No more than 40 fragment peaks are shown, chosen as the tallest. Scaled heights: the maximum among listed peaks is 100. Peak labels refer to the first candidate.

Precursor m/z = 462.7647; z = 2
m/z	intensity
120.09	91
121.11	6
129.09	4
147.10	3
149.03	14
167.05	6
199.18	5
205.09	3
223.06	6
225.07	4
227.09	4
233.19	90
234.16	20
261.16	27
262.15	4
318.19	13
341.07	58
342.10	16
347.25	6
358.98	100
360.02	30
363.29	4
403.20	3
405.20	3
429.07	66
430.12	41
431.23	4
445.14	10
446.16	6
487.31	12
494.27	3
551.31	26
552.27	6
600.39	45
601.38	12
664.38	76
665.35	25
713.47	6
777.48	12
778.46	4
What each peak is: y(1) at 147.10; y(2) at 234.16; y(3) at 347.25; y(4) at 494.27; y(5) at 551.31; y(6) at 664.38; y(7) at 777.48; b(2) at 261.16; b(7) at 778.46; y(1)-H2O at 129.09; a(2) at 233.19; a(4) at 403.20; y(5) M+1 at 552.27; y(6) M+1 at 665.35
Likeliest peptide: FLLGM[Oxidation]ISK - very high
Molecular formula: C43H73N9O11S; Calculated monoisotopic mass: 923.5150 Da; Protein's organism: Ruminiclostridium cellulolyticum; Residues whose order the peaks leave open: none

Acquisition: The peptides result from digestion with trypsin. Fragment spectra were generated by HCD and measured on LTQ Orbitrap Elite. Fragments were measured at unit resolution, so match them within 0.5 m/z.